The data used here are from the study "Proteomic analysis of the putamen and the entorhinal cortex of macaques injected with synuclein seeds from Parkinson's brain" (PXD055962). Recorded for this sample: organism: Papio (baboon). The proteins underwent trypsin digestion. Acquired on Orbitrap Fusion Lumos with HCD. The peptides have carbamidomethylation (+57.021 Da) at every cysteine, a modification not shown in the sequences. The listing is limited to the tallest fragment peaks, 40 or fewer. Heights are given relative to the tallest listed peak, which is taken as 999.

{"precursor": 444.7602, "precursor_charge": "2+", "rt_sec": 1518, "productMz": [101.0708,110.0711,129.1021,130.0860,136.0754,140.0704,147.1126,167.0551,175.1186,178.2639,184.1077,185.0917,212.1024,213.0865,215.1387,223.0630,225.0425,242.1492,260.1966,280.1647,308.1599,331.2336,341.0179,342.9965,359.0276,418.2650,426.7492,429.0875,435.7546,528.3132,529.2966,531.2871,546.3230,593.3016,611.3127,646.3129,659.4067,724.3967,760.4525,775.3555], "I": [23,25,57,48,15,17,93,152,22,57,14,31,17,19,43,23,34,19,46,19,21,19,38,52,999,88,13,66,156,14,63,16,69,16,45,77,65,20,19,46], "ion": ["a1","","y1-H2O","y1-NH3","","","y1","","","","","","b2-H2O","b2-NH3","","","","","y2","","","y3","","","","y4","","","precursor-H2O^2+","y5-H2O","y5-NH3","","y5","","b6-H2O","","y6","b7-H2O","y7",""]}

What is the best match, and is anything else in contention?
#1 QTLQSAIK - 0.99

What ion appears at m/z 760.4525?
The ion y7 gives the peak at m/z 760.4525; it corresponds to the last 7 residues (TLQSAIK), charge 1+.